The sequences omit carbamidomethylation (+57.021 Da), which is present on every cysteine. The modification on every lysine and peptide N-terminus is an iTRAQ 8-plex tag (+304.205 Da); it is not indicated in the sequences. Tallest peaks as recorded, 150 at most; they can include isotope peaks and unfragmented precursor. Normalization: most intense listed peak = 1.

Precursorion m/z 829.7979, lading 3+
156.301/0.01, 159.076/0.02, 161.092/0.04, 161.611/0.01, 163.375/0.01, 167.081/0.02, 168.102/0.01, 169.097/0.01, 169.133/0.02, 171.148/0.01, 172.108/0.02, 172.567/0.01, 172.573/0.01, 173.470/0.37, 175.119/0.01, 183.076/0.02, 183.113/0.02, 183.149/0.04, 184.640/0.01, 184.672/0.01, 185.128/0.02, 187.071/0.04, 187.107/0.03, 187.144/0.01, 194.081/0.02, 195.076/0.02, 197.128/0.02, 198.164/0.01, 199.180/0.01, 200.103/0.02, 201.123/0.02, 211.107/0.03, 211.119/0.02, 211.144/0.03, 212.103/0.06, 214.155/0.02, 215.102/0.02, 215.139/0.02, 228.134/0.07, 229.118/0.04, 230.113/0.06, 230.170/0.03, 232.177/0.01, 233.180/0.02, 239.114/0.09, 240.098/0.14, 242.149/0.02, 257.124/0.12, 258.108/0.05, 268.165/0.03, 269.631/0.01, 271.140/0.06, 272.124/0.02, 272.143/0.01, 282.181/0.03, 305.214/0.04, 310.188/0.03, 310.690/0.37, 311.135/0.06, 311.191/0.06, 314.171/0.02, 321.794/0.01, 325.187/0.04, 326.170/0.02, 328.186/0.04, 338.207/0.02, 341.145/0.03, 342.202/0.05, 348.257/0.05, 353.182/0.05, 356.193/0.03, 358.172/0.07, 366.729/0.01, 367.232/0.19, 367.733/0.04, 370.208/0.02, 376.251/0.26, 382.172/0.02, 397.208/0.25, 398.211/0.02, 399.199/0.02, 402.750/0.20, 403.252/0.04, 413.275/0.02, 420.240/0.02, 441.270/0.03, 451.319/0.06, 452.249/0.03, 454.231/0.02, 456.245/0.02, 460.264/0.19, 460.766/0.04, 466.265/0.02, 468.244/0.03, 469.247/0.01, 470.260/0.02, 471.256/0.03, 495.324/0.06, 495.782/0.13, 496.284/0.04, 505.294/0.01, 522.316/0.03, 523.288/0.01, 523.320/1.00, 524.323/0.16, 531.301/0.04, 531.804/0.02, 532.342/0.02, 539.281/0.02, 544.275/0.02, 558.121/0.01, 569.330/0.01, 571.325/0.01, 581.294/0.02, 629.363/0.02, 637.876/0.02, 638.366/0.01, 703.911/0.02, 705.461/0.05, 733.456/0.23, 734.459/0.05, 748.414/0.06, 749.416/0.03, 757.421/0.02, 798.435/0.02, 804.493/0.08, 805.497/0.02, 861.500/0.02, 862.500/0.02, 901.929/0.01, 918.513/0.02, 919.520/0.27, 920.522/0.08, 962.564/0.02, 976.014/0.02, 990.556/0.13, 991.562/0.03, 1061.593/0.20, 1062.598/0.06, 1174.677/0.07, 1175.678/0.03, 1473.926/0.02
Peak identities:
- 161.092: y(2) +AA
- 376.251: b(1) +A
- 523.320: b(2) +F
- 733.456: b(4) +PL
- 804.493: b(5) +A
- 919.520: b(6) +D
- 990.556: b(7) +A
- 1061.593: b(8) +A
- 1174.677: b(9) +L
- 271.140: y(3)-H2O
- 272.124: y(3)-NH3
- 399.199: y(4)-H2O
- 348.257: a(1)
- 495.324: a(2)
- 705.461: a(4)
- 962.564: a(7)
- 258.108: int(ADA)
- 282.181: int(PLA)
- 314.171: int(DVV)
- 328.186: int(LDV)
- 342.202: int(ILD)
- 356.193: int(VQQ)
- 358.172: int(TQQ)
- 370.208: int(QQI)
- 397.208: int(PLAD)
- 441.270: int(ILDV)
- 468.244: int(PLADA)
- 470.260: int(QILD)
- 471.256: int(LTQQ)
- 539.281: int(PLADAA)
- 305.214: tag ion
- 272.143: y(3)-H2O iso1
- 398.211: int(PLAD) iso1
- 469.247: int(PLADA) iso1
- 524.323: b(2) iso1
- 734.459: b(4) iso1
- 805.497: b(5) iso1
- 920.522: b(6) iso1
- 991.562: b(7) iso1
- 1062.598: b(8) iso1
- 1175.678: b(9) iso1
Sequence: AFPLADAALTQQILDVVQQAA
Conf.: probable
PTMs: only the fixed ones
Formula: C105[13C]7H183N28[15N]O34
Cleavages seen: 9 of 20
Specificity: one end was not made by the enzyme
Residues whose order the peaks leave open: P3-L4, T10-Q19

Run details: The sample was sourced from Saccharomyces cerevisiae. Digestion: trypsin. The fragmentation method was HCD.